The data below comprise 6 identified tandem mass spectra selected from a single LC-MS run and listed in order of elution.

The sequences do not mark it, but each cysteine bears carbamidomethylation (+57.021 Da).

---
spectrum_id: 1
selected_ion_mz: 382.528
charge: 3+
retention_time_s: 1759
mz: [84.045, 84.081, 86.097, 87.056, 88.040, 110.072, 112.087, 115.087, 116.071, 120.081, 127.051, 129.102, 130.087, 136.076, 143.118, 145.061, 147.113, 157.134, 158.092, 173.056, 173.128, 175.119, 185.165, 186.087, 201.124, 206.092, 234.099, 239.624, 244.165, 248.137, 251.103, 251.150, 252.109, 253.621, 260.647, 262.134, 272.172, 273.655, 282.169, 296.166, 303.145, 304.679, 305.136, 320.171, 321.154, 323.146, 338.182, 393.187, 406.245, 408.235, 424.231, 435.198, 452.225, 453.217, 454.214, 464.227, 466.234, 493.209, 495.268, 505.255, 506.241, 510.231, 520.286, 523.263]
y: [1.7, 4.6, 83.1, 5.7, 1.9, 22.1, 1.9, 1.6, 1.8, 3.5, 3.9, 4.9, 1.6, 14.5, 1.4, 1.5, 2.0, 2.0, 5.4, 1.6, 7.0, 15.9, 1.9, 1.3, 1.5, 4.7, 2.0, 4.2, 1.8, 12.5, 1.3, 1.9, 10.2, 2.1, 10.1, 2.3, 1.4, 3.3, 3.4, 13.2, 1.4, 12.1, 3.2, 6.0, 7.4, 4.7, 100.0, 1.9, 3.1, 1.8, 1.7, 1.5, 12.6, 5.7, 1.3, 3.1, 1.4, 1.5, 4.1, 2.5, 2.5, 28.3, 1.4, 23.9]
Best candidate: SLHNAIGDYR
Confidence in the match: 99%
Modifications: none
Calculated monoisotopic mass: 1144.5625 Da
Matched intensity: 76%
Measured neutral mass: 1144.562 Da
Matched peaks:
mz,ion
175.12,y1+
510.23,y4+
201.12,b2+
338.18,b3+
452.23,b4+
523.26,b5+
262.13,b5++
158.09,y1-NH3+
321.15,y2-NH3+
493.21,y4-NH3+
464.23,y8-H2O++
320.17,b3-H2O+
435.20,b4-NH3+
505.26,b5-H2O+
506.24,b5-NH3+
253.62,b5-NH3++
173.13,a2+
424.23,a4+
495.27,a5+
145.06,internal-GD-CO
173.06,internal-GD
186.09,internal-NA
251.15,internal-LH
252.11,internal-HN
323.15,internal-HNA
86.10,Imm-L/I
87.06,Imm-N
88.04,Imm-D
110.07,Imm-H
112.09,Imm-R-NH3
136.08,Imm-Y

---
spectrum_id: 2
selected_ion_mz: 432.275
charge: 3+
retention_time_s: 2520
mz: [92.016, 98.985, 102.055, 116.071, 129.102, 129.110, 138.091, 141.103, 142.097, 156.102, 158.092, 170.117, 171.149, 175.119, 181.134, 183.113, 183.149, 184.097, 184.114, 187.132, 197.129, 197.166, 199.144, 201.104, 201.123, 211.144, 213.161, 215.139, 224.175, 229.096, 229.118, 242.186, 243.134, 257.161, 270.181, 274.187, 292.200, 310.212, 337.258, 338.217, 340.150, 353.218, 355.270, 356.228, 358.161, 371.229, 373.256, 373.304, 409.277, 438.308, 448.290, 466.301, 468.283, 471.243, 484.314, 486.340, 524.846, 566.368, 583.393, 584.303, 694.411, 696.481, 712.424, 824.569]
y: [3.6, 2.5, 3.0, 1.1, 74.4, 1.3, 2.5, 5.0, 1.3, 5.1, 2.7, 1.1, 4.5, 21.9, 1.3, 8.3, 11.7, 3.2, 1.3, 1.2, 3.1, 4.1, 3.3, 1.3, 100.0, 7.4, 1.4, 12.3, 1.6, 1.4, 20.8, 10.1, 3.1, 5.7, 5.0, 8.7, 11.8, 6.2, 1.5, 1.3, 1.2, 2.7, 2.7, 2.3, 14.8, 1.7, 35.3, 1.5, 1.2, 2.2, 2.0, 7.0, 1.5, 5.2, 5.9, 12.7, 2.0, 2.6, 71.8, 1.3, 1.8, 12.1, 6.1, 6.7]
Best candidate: DLEIKIPIVVR
Confidence in the match: 99%
Modifications: none
Calculated monoisotopic mass: 1293.8020 Da
Matched intensity: 74%
Measured neutral mass: 1293.803 Da
Matched peaks:
mz,ion
175.12,y1+
274.19,y2+
373.26,y3+
187.13,y3++
486.34,y4+
583.39,y5+
292.20,y5++
696.48,y6+
824.57,y7+
229.12,b2+
358.16,b3+
471.24,b4+
712.42,b6+
158.09,y1-NH3+
257.16,y2-NH3+
356.23,y3-NH3+
566.37,y5-NH3+
524.85,y9-H2O++
340.15,b3-H2O+
694.41,b6-H2O+
201.12,a2+
171.15,internal-VV-CO
183.15,internal-IP-CO
199.14,internal-VV
211.14,internal-IP
213.16,internal-IV
215.14,internal-LE-CO
242.19,internal-IK
243.13,internal-LE
310.21,internal-PIV
353.22,internal-EIK-H2O
355.27,internal-IKI
371.23,internal-EIK
409.28,internal-PIVV
484.31,internal-LEIK
102.06,Imm-E

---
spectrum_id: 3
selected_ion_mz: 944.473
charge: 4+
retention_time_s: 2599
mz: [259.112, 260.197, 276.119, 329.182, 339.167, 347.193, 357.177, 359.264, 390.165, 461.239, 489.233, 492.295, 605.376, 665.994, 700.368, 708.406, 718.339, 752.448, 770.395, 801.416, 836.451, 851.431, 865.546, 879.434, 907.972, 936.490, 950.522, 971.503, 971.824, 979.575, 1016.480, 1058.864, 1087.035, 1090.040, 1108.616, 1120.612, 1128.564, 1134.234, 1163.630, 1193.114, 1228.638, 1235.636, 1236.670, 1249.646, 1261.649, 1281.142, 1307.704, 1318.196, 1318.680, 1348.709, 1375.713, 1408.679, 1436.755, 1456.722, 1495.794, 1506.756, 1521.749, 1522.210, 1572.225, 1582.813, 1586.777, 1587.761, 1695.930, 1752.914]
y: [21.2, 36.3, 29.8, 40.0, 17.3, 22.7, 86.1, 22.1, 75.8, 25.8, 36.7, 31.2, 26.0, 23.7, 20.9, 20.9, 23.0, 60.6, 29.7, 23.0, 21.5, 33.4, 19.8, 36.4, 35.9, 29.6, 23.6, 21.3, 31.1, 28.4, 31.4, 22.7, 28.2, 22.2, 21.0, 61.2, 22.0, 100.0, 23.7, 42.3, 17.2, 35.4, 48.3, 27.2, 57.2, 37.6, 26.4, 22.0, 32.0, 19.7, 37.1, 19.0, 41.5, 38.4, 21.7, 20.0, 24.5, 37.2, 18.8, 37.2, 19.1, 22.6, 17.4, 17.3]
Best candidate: TSSVPEYVYNLHLVENDFAGGRYPVTQTYDVLK
Confidence in the match: 90%
Modifications: none
Calculated monoisotopic mass: 3773.8577 Da
Matched intensity: 38%
Measured neutral mass: 3773.863 Da
Matched peaks:
mz,ion
260.20,y2+
359.26,y3+
1163.63,y10+
907.97,y16++
1087.04,y19++
1193.11,y21++
1261.65,y22++
1318.20,y23++
1456.72,y25++
971.50,y25+++
1058.86,y27+++
1134.23,y29+++
276.12,b3+
1090.04,b19++
357.18,b4-H2O+
329.18,internal-VTQ
390.17,internal-PEY
461.24,internal-YPVT
489.23,internal-VPEY

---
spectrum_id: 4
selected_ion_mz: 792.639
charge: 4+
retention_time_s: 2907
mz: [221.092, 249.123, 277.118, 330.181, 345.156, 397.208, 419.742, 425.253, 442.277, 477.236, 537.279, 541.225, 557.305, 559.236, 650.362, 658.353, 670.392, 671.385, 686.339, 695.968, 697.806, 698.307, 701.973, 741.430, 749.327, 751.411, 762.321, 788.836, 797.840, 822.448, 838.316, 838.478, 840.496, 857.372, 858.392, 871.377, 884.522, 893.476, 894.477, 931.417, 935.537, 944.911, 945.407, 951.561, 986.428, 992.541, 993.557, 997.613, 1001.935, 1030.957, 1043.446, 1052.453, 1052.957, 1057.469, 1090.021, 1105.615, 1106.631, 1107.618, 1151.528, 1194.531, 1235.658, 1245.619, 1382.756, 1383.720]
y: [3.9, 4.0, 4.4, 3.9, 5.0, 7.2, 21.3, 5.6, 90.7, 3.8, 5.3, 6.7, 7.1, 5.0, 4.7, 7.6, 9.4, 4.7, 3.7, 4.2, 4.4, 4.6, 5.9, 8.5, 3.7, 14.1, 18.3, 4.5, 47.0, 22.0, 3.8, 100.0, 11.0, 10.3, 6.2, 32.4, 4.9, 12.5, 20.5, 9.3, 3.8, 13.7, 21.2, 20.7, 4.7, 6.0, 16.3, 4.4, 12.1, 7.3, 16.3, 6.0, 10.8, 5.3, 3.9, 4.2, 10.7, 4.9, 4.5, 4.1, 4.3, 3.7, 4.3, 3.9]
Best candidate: GYLEDEHAAAHAEEAFFNTILPALDPAVR
Confidence in the match: 99%
Modifications: none
Calculated monoisotopic mass: 3166.5360 Da
Matched intensity: 65%
Measured neutral mass: 3166.527 Da
Matched peaks:
mz,ion
442.28,y4+
557.31,y5+
670.39,y6+
741.43,y7+
838.48,y8+
419.74,y8++
951.56,y9+
221.09,b2+
986.43,b9+
1057.47,b10+
1194.53,b11+
697.81,b13++
762.32,b14++
797.84,b15++
871.38,b16++
944.91,b17++
1001.94,b18++
1052.45,b19++
701.97,b19+++
425.25,y4-NH3+
788.84,b15-H2O++
1043.45,b19-H2O++
397.21,internal-PALD
698.31,b13++ 13C
945.41,b17++ 13C
1052.96,b19++ 13C

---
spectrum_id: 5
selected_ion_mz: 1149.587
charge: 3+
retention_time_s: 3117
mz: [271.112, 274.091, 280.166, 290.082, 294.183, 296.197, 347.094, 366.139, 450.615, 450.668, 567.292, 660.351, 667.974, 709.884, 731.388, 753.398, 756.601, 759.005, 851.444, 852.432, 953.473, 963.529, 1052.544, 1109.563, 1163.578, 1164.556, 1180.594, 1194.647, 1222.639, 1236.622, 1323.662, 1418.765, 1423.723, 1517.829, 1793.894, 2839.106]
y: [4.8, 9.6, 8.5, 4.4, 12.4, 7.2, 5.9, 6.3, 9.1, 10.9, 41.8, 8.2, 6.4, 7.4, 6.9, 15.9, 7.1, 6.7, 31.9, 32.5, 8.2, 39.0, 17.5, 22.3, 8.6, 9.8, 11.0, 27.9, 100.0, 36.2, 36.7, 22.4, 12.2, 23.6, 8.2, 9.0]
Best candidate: [Gln->pyro-Glu]-QLRDVQETVGLPVVFECAVSGSEPISVSWFK
Confidence in the match: 90%
Modifications: cyclisation to pyroglutamate on the N-terminus
Calculated monoisotopic mass: 3445.7228 Da
Matched intensity: 73%
Measured neutral mass: 3445.739 Da
Matched peaks:
mz,ion
294.18,y2+
567.29,y4+
753.40,y6+
963.53,y8+
1236.62,y11+
1323.66,y12+
852.43,b7+
953.47,b8+
1052.54,b9+
1109.56,b10+
1222.64,b11+
660.35,b12++
1418.77,b13+
709.88,b13++
1517.83,b14+
1194.65,a11+
290.08,internal-EC
296.20,internal-PVV

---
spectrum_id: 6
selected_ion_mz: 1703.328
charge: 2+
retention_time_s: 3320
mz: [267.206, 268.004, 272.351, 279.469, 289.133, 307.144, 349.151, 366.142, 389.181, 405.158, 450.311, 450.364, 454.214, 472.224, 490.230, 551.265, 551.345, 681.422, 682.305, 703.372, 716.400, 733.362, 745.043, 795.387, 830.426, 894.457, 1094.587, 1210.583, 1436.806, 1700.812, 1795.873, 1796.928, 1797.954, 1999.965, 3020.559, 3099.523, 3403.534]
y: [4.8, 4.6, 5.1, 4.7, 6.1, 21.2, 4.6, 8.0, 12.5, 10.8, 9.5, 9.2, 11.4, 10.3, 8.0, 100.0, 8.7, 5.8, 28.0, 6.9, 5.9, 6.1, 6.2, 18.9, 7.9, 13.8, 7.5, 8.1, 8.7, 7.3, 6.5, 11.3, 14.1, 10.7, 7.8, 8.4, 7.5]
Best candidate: LELPQYTSSDSSVDSPYTLIDSLVLMPFCK
Confidence in the match: 90%
Modifications: only the fixed ones
Calculated monoisotopic mass: 3404.6408 Da
Matched intensity: 59%
Measured neutral mass: 3404.641 Da
Matched peaks:
mz,ion
307.14,y2+
454.21,y3+
551.27,y4+
682.31,y5+
795.39,y6+
894.46,y7+
1094.59,y9+
1796.93,y15+
3099.52,b28+
289.13,y2-H2O+
389.18,internal-PQY
405.16,internal-PFC
490.23,internal-PQYT

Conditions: The sample derives from Sus scrofa domesticus. Experimental condition: material: decellularized heart extracellular matrix hydrogel. The proteins had been digested by trypsin. How were the spectra acquired? On Q Exactive HF, using HCD.